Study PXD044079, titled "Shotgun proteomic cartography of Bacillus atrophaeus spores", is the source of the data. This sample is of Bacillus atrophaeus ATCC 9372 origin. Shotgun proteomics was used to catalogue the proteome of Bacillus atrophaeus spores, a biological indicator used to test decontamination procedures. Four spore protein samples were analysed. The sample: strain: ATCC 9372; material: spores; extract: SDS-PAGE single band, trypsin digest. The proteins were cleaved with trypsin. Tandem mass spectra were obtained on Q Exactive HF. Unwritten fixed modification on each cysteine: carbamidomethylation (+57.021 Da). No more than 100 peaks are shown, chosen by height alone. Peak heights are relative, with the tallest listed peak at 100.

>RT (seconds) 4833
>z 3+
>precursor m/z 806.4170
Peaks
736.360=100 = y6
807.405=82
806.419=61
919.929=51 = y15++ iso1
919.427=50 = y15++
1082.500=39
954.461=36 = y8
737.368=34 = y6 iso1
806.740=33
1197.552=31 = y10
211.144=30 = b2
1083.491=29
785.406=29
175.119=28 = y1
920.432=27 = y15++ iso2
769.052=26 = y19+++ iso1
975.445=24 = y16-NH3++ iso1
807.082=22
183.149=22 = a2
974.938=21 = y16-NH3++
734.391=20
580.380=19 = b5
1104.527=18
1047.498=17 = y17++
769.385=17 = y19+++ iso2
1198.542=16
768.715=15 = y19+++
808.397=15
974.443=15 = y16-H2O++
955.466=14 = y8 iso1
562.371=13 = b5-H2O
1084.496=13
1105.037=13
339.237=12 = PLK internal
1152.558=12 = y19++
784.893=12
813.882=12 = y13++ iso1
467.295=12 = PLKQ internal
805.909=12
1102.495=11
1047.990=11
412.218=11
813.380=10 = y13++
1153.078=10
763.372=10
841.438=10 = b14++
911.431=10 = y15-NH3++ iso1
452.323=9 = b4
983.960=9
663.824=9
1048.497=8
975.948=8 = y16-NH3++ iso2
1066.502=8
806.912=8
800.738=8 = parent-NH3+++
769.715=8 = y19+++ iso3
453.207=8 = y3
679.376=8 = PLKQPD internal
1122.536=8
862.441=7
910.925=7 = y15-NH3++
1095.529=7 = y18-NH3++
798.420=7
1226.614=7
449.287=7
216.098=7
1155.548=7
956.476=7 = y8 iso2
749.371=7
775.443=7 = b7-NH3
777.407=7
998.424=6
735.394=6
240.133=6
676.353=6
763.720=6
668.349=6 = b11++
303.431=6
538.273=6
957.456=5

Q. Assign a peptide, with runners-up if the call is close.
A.
  IPLKQPDWNKDQFAPSVYDR, 0.99